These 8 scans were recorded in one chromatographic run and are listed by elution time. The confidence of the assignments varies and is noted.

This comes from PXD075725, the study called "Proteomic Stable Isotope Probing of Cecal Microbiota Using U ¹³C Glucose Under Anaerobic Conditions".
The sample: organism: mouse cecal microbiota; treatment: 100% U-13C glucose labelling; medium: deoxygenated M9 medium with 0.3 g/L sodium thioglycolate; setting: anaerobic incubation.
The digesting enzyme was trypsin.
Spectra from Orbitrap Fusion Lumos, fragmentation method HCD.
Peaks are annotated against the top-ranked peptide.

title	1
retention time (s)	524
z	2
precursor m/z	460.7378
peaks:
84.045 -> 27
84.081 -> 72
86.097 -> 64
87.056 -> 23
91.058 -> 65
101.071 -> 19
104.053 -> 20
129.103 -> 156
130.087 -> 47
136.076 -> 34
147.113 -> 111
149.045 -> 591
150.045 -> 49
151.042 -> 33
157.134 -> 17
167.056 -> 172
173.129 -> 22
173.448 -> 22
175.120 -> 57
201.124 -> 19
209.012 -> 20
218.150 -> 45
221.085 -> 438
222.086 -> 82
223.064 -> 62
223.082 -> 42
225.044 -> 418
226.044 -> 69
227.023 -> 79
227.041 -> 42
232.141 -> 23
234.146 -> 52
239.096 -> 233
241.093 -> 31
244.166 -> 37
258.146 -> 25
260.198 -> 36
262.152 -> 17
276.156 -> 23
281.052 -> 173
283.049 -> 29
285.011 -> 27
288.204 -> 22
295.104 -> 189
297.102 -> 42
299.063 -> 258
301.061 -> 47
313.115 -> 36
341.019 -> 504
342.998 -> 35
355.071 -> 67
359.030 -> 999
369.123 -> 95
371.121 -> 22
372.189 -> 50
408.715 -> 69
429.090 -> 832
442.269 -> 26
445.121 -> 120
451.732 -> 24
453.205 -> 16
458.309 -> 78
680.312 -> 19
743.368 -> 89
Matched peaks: no assignments
Candidate sequences: no peptide assigned
Measured neutral mass: 919.461 Da

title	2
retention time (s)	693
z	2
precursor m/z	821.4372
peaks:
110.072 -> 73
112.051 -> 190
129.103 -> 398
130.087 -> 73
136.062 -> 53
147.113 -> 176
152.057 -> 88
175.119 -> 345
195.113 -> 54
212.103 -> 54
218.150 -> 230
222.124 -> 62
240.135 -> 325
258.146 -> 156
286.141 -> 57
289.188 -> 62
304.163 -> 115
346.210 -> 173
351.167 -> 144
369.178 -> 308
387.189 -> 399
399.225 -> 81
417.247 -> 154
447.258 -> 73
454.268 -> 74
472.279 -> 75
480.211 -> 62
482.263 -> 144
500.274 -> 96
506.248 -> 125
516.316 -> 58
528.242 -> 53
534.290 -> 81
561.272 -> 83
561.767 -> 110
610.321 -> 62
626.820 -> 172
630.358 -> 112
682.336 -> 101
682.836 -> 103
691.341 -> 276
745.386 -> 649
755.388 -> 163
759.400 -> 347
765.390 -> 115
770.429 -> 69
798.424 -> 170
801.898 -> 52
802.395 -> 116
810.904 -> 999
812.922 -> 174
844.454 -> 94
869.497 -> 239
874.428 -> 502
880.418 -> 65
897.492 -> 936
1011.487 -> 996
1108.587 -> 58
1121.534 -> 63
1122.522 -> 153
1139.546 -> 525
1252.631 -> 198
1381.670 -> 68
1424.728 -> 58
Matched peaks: no assignments
Candidate sequences: no reliable match
Measured neutral mass: 1640.860 Da
A peptide near this m/z would explain some peaks: EKEIQHDENVIER [z=2] - y1 175.119, b2 258.146, y2 304.163, b3 387.189, y3 417.247, b4 500.274, y4 516.316, y5 630.358, y6 759.400, b6 765.390, y7 874.428, b7 880.418, y8 1011.487, y9 1139.546, y10 1252.631, y11 1381.670

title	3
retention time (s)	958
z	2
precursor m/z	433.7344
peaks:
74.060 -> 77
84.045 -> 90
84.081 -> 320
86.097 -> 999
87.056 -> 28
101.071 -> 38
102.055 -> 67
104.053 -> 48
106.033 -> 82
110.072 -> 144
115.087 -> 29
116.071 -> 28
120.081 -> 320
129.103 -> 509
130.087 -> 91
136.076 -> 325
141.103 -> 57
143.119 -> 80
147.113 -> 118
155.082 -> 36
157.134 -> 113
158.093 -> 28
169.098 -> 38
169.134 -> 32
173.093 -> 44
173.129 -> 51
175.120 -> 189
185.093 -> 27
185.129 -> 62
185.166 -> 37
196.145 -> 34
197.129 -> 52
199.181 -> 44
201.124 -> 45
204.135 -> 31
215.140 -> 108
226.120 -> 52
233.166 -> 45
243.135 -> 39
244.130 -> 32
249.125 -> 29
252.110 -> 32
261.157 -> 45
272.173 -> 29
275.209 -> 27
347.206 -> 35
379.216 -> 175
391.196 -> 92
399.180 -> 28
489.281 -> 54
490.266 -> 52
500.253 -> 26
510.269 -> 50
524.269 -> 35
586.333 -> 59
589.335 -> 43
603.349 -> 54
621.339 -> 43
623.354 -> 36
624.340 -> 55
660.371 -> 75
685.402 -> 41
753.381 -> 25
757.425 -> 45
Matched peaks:
147.113	y1
261.157	y2
624.340	y5
753.381	y6
243.135	b2
129.103	y1-H2O
130.087	y1-NH3
244.130	y2-NH3
215.140	a2
84.045	E-H2O immonium
84.081	K-NH3 immonium
86.097	L/I immonium
87.056	N immonium
102.055	E immonium
136.076	Y immonium
Candidate sequences: {"LEYSINK": "30%", "something unlisted": "70%"}
Measured neutral mass: 865.454 Da

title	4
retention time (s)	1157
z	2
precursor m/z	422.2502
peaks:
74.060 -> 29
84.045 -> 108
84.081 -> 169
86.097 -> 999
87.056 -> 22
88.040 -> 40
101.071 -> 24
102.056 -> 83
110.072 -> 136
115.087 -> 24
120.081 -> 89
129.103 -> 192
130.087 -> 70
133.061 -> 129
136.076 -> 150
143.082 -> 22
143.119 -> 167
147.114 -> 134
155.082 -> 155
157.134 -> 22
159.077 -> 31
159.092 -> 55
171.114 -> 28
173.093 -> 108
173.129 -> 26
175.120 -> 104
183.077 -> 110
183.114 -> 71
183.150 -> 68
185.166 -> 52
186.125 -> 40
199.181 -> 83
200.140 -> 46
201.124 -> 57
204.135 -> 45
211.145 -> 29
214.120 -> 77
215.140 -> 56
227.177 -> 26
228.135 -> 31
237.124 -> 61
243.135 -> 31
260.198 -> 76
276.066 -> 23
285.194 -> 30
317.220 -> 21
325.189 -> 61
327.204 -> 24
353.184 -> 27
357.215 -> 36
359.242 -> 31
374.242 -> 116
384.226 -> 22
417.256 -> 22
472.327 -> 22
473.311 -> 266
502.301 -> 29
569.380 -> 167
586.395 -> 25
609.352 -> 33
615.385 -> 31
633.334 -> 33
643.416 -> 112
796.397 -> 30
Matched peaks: no assignments
Candidate sequences: no confident match
Measured neutral mass: 842.486 Da

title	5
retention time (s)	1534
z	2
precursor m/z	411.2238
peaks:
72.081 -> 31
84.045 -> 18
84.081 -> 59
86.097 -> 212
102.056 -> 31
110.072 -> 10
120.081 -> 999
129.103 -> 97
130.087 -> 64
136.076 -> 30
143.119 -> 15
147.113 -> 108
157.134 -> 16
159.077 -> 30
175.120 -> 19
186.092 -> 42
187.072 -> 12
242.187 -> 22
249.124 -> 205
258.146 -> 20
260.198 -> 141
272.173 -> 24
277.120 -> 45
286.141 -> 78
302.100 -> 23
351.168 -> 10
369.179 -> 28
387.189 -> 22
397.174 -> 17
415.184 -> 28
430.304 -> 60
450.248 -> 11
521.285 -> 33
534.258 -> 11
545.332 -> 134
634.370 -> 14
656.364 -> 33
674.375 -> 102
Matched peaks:
147.113	y1
260.198	y2
430.304	y4
545.332	y5
674.375	y6
277.120	b2
129.103	y1-H2O
130.087	y1-NH3
242.187	y2-H2O
656.364	y6-H2O
249.124	a2
286.141	internal DGI
302.100	internal EDG
415.184	internal EDGI
84.045	E-H2O immonium
84.081	K-NH3 immonium
86.097	L/I immonium
102.056	E immonium
120.081	F immonium
Candidate sequences: {"FEDGILK": "90%"}
Measured neutral mass: 820.433 Da

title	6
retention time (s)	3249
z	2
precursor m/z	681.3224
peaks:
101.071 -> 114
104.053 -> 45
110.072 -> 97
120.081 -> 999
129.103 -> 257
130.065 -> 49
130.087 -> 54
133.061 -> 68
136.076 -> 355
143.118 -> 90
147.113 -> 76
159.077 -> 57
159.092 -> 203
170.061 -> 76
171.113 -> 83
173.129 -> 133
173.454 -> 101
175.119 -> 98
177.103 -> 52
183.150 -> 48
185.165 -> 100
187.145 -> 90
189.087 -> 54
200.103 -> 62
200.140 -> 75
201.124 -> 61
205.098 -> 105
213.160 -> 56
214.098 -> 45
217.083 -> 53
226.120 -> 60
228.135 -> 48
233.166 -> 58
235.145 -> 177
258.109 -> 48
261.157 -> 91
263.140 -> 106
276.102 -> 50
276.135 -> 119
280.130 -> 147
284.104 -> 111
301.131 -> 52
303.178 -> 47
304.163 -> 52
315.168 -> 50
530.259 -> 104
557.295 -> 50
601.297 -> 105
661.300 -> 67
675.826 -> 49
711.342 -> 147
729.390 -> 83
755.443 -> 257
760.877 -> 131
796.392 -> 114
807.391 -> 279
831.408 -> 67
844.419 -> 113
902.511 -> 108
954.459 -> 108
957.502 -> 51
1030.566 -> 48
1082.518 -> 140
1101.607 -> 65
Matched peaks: no assignments
Candidate sequences: not identified
Measured neutral mass: 1360.630 Da

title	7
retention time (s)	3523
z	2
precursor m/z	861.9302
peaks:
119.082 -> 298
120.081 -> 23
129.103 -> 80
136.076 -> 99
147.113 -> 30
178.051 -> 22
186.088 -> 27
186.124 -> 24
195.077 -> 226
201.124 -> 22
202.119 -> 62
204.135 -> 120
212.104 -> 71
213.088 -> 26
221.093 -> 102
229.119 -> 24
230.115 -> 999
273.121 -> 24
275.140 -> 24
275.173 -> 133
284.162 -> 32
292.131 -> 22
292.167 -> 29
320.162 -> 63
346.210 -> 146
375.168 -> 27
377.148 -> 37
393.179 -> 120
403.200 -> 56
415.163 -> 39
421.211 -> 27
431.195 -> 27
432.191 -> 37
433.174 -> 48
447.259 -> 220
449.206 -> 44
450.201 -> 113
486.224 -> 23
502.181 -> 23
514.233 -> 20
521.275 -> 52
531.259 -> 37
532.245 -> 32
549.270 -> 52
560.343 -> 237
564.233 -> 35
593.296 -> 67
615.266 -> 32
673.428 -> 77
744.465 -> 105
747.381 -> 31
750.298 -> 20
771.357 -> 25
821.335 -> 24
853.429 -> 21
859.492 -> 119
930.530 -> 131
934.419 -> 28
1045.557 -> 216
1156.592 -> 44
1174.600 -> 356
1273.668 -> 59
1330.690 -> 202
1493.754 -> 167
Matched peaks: no assignments
Candidate sequences: unassigned
Measured neutral mass: 1721.846 Da

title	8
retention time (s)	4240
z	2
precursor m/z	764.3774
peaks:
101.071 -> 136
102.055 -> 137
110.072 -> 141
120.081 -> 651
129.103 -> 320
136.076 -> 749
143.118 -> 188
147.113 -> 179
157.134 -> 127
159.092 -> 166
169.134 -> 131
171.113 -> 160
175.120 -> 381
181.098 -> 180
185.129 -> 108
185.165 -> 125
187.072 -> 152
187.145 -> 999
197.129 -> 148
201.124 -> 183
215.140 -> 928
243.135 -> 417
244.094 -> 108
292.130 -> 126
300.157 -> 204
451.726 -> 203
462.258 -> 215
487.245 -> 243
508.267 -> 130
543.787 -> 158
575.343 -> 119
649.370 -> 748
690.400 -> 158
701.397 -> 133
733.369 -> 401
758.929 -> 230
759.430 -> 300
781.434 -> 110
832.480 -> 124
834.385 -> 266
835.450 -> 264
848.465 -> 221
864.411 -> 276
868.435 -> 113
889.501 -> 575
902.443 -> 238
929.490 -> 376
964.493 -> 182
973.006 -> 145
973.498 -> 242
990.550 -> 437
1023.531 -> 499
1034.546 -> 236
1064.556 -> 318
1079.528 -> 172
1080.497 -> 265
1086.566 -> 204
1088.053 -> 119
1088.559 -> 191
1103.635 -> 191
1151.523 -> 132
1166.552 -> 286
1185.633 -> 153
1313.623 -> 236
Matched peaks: no assignments
Candidate sequences: not identified
Measured neutral mass: 1526.740 Da
A peptide near this m/z would explain some peaks: RKEMLEDIAVLTGGTVISEVK [z=3] - y1 147.113, y4 462.258, y5 575.343, y8 832.480, y9 889.501, b7 902.443, y10 990.550, b9 1086.566, y11 1103.635, b10 1185.633